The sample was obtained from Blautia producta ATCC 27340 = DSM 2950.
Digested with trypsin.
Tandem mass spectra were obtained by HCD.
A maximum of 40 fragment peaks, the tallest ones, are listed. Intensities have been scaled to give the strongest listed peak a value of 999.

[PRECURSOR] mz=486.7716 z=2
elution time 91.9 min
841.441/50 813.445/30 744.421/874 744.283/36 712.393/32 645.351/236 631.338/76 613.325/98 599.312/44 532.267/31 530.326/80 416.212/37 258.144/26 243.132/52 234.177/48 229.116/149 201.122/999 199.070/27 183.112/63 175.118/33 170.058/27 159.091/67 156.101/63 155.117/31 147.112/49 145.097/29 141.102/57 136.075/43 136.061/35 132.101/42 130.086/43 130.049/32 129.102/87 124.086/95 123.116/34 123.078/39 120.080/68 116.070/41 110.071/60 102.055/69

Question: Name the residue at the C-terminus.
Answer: Leucine or isoleucine [L/I].

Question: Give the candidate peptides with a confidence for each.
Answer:
1. DIVDRLEL: 99%

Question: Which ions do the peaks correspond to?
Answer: 132.101 y(1); 530.326 y(4); 645.351 y(5); 744.421 y(6); 229.116 b(2); 599.312 b(5); 712.393 b(6); 841.441 b(7); 243.132 y(2)-H2O; 201.122 a(2); 813.445 a(7); 102.055 E immonium

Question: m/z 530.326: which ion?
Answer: m/z 530.326 is due to y(4), that is, the last 4 residues (RLEL), charge 1+.

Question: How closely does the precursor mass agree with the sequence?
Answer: The mass error is -0.1 ppm, as the calculated m/z is 486.7717.